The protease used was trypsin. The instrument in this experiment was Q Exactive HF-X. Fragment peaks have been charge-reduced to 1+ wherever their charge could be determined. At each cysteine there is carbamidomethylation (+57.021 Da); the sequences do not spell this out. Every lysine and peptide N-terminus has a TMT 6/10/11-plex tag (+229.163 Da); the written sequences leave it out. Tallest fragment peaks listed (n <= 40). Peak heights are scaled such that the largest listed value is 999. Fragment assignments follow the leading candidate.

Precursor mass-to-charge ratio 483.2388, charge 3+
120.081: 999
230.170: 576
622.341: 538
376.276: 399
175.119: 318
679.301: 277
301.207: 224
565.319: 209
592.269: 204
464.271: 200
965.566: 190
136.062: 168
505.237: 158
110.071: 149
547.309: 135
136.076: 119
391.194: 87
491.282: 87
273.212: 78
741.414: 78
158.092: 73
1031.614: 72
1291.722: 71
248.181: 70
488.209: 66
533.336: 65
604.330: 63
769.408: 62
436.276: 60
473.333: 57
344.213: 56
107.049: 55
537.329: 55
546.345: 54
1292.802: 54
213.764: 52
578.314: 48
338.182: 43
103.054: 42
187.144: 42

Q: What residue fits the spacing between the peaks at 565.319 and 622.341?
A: The distance between the peaks is 57.022, which fits the residue mass of glycine (G), 57.021.

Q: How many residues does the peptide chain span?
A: Its length is 11 residues.

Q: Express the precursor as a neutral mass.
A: Multiplying (m/z − 1.00728) by 3 gives a neutral mass of 1446.695 Da.

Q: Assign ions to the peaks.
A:
120.081 → imm(F)
230.170 → cleaved tag
622.341 → b4
175.119 → y1
679.301 → y6
301.207 → b1
565.319 → b3
592.269 → y5
464.271 → b2
505.237 → y4
547.309 → b3-H2O
136.076 → imm(Y)
391.194 → y3
273.212 → a1
741.414 → a5
158.092 → y1-NH3
488.209 → y4-NH3
604.330 → b4-H2O
769.408 → b5
436.276 → a2
537.329 → a3

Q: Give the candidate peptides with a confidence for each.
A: AYTGFSSNSER
Probability: 99%
Next best: none found

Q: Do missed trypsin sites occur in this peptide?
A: Zero.

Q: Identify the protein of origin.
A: Protein phosphatase 1G (PPM1G, O15355), residues 210 to 220.

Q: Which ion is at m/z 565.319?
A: m/z 565.319 is identified as b3, representing the first 3 residues (AYT), charge 1+.

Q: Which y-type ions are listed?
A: y1, y3, y4, y5 and y6.